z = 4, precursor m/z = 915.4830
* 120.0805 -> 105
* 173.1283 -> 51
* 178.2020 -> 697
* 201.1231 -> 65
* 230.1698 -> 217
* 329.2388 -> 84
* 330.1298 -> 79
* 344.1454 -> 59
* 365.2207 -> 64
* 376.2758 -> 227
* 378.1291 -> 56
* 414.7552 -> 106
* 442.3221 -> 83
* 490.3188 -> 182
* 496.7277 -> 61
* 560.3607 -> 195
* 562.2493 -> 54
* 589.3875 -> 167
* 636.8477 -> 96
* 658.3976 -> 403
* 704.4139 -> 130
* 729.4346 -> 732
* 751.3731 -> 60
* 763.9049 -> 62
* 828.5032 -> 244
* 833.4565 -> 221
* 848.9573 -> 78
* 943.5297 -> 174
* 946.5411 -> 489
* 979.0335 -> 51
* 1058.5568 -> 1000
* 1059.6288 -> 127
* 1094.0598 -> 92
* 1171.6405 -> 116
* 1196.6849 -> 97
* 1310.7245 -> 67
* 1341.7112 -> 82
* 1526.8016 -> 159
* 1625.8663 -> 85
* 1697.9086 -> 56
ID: [TMT6plex]-VLTDAVDDITSIDDFLAVSENHILEDVNK[TMT6plex]
Certainty: very strong, 99%
Formula: C155[13C]8H262N36[15N]2O56; Monoisotopic mass: 3657.9031 Da; Error: -0.1 ppm; Share of listed intensity explained: 81%; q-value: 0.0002; Species: Mus musculus; Measured neutral mass: 3657.903 Da; Order not shown by the fragments: T3-D4, T10-I12, F15-L16, S19-E20
Identified fragments: 376.2758: y1, 490.3188: y2, 589.3875: y3, 704.4139: y4, 833.4565: y5, 946.5411: y6, 1059.6288: y7, 1196.6849: y8, 1310.7245: y9, 1526.8016: y11, 763.9049: y11++, 1625.8663: y12, 848.9573: y13++, 979.0335: y15++, 1094.0598: y17++, 329.2388: b1, 442.3221: b2, 658.3976: b4, 729.4346: b5, 828.5032: b6, 943.5297: b7, 1058.5568: b8, 1171.6405: b9, 1341.7112: b11-H2O, 173.1283: internal SI-CO, 201.1231: internal SI, 330.1298: internal VDD, 344.1454: internal DDI, 378.1291: internal DDF, 120.0805: Imm-F, 230.1698: tag ion

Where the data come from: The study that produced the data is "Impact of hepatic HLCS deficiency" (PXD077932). In terms of species, the sample is from Mus musculus. Digested with trypsin. Mass spectrometer Orbitrap Fusion Lumos, fragmentation HCD.